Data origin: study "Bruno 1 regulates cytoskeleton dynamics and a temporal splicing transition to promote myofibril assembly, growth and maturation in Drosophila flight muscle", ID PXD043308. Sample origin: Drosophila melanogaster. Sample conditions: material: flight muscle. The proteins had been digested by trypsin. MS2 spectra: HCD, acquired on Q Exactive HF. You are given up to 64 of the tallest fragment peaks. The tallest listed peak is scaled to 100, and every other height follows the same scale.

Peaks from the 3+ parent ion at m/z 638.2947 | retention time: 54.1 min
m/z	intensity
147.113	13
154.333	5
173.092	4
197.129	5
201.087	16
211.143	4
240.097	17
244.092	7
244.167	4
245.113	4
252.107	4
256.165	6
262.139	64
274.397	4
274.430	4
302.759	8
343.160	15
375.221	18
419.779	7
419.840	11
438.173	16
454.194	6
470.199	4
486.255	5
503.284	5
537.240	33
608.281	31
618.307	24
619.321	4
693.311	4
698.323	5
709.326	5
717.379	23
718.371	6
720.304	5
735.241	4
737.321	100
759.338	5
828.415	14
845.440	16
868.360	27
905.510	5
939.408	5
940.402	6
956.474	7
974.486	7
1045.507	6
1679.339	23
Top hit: HNDAVAEMAEQVDQLN(deam)K
Assignment confidence: 99%
Next best: none in contention
Modified residues: deamidation on N16 | Explained intensity: 78% | Cleavages seen: 14 of 16
Peak identities:
147.113 → y1 +K
262.139 → y2 +N(deam)
375.221 → y3 +L
503.284 → y4 +Q
618.307 → y5 +D
717.379 → y6 +V
845.440 → y7 +Q
974.486 → y8 +E
1045.507 → y9 +A
252.107 → b2 +HN
438.173 → b4 +DA
537.240 → b5 +V
608.281 → b6 +A
737.321 → b7 +E
868.360 → b8 +M
939.408 → b9 +A
470.199 → b9^2+
245.113 → y2-NH3
486.255 → y4-NH3
828.415 → y7-NH3
956.474 → y8-H2O
720.304 → b7-NH3
709.326 → a7
173.092 → internal AE-CO
201.087 → internal AE
244.092 → internal DQ
343.160 → internal QVD